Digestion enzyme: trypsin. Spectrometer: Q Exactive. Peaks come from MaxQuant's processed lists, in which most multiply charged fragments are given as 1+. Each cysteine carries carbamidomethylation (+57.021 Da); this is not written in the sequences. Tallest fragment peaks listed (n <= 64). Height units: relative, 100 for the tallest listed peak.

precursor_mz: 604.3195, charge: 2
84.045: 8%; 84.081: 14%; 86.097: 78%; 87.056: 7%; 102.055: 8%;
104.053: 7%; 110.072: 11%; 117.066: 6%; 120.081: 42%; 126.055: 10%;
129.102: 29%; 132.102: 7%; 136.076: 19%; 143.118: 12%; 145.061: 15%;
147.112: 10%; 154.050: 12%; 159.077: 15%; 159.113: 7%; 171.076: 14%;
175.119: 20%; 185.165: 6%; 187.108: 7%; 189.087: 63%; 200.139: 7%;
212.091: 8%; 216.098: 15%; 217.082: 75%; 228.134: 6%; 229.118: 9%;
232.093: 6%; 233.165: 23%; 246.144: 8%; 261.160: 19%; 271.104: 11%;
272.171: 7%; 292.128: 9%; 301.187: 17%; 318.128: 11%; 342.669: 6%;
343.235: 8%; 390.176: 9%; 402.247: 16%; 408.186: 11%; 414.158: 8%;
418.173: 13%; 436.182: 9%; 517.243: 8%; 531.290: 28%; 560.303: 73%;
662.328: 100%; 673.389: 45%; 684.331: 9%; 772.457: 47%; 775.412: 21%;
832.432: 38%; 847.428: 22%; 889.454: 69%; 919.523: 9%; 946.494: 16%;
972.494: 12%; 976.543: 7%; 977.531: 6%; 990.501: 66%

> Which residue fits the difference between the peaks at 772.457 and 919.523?
That is a gap of 147.066, so it matches phenylalanine (F) (residue mass 147.068).

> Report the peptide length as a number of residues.
Residue count: 13.

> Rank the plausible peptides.
SGSGFVLPSASAK - 99%

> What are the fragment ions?
86.097 (imm(L/I)) | 560.303 (y(6)) | 772.457 (y(8)) | 673.389 (y(7)) | 120.081 (imm(F)) | 129.102 (y(1)-18) | 145.061 (b(2)) | 84.081 (imm(K-17)) | 418.173 (b(5)-18) | 271.104 (b(4)-18) | 408.186 (a(5)) | 147.112 (y(1)) | 436.182 (b(5)) | 919.523 (y(9)) | 292.128 (internal-SGF) | 517.243 (b(6)-18) | 200.139 (y(2)-18) | 976.543 (y(10)) | 117.066 (a(2)) | 232.093 (b(3))